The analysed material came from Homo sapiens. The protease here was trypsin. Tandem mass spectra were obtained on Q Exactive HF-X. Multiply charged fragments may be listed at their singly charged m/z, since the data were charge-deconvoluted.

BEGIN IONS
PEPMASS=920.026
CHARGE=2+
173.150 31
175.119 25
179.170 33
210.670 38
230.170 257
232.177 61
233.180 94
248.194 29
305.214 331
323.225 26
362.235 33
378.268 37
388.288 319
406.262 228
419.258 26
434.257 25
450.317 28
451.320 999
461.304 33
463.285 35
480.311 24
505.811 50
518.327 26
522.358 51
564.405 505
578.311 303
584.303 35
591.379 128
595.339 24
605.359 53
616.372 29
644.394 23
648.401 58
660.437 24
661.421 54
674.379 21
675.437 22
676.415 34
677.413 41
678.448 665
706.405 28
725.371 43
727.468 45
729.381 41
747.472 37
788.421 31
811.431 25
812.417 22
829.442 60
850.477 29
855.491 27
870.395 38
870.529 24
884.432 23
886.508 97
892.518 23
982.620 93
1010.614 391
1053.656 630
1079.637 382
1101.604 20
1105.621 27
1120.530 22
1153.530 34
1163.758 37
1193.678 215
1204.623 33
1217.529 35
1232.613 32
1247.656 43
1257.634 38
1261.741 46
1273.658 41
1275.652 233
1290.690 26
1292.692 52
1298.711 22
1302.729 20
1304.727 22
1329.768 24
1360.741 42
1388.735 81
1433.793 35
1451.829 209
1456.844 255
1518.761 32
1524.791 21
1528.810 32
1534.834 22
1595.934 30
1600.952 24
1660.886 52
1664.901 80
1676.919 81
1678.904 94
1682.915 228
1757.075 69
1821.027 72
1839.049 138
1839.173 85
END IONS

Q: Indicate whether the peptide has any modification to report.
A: Yes. To report: a TMTpro tag on the N-terminus, a TMTpro tag on K4, trioxidation on C5 and a TMTpro tag on K8.

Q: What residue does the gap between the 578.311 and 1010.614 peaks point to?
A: Spacing 432.303 -> lysine (K) with a TMTpro tag, residue mass 432.302.

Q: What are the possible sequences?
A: [+304.2071]-TGDK[+304.2071]C[+47.9847]NLK[+304.2071] - probable

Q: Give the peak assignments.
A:
451.320: y1
564.405: y2
678.448: y3
829.442: y4
1261.741: y5
1433.793: y7
406.262: b1
463.285: b2
578.311: b3
1010.614: b4
505.811: b4 2+
1275.652: b6
1388.735: b7
660.437: y3-H2O
661.421: y3-NH3
811.431: y4-H2O
812.417: y4-NH3
1257.634: b6-H2O
378.268: a1
982.620: a4
1247.656: a6
1360.741: a7
1839.049: precursor
605.359: int GDK[+304.2071]
305.214: whole tag

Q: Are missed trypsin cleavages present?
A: The peptide has 1, after K4.

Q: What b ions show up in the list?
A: b1, b2, b3, b4, b6 and b7.

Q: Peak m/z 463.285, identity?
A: m/z 463.285 is labelled b2, which refers to the first 2 residues (TG), charge 1+.